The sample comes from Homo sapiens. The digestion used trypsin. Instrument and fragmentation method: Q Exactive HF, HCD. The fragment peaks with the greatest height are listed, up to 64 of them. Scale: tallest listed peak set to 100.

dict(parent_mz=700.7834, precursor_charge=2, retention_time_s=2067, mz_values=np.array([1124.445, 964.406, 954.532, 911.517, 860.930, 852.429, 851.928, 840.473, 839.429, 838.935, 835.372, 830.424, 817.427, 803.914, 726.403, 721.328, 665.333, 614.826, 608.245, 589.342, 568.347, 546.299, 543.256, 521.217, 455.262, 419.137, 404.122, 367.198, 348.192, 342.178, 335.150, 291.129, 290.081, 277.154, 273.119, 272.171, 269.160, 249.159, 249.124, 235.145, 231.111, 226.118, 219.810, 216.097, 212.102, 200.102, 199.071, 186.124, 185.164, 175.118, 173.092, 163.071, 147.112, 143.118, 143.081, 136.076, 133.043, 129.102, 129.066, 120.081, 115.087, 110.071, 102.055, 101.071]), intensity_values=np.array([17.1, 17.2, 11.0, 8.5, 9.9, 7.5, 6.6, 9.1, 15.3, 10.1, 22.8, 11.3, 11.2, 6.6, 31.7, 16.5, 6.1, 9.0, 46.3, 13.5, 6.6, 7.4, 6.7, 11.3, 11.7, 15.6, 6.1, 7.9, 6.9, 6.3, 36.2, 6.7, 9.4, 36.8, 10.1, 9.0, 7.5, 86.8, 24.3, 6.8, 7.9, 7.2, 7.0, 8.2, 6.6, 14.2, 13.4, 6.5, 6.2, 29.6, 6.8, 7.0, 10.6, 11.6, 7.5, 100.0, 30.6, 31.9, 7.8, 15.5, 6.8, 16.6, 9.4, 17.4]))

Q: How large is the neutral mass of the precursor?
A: First m/z − 1.00728, then × 2: 1399.552 Da.

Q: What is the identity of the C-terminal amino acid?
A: R (arginine).

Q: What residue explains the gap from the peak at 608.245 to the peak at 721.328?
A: The step is 113.083; leucine or isoleucine (L/I) has residue mass 113.084 and matches it.

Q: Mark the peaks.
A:
175.118: y1 +R
335.150: y2 +C(cam)
521.217: y4 +AD
608.245: y5 +S
721.328: y6 +L
835.372: y7 +N
964.406: y8 +E
1124.445: y9 +C(cam)
419.137: b3-H2O
102.055: a1
249.124: a2
404.122: internal C(cam)EN
120.081: imm F
133.043: imm C(cam)

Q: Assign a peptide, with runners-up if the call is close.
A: EFC(cam)ENLSADC(cam)R - confident